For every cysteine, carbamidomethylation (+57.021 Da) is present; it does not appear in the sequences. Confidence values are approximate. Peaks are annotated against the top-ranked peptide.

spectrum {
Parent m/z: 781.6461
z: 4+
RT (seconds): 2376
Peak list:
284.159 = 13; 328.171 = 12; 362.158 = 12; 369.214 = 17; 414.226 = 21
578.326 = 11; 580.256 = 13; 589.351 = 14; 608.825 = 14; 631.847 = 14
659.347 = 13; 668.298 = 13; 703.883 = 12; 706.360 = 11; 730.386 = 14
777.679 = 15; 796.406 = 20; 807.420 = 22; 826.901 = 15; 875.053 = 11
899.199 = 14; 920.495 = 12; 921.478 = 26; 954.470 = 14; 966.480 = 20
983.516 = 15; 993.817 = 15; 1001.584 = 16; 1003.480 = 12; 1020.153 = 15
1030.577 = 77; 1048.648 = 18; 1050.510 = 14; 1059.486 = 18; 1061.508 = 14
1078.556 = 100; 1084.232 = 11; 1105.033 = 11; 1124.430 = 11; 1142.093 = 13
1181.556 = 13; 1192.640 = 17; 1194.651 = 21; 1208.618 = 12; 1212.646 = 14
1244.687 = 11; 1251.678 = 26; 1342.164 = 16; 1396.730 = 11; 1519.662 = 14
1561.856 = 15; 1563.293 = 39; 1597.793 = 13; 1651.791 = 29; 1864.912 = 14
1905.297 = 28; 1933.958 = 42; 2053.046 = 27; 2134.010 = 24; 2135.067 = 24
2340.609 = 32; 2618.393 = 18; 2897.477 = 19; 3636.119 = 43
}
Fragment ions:
807.420,y7+
920.495,y8+
1078.556,y10+
631.847,y12++
796.406,b8+
1244.687,y12-H2O+
966.480,y18-H2O++
Likeliest peptide: KVADALTN(-nh3)AVAHVDDM(ox)PNALSALSDLHAHK
Match probability: 0.20
Close rivals: KVADALTNAVAHVDDM(ox)PN(-nh3)ALSALSDLHAHK (0.10)
Observed mass: 3122.555 Da

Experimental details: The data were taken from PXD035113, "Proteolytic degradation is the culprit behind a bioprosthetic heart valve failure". The origin of the sample is Homo sapiens. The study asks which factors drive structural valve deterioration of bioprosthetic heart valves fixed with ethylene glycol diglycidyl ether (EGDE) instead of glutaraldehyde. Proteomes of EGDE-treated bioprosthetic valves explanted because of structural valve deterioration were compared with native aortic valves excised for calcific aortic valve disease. Leaflet tissue homogenised in T-PER with protease inhibitors, acetone precipitation, urea, DTT/iodoacetamide, trypsin digestion, C18 ZipTip desalting; nanoUHPLC C18 (Bruker Fifteen column), timsTOF Pro DDA-PASEF, positive mode. The digesting enzyme was trypsin.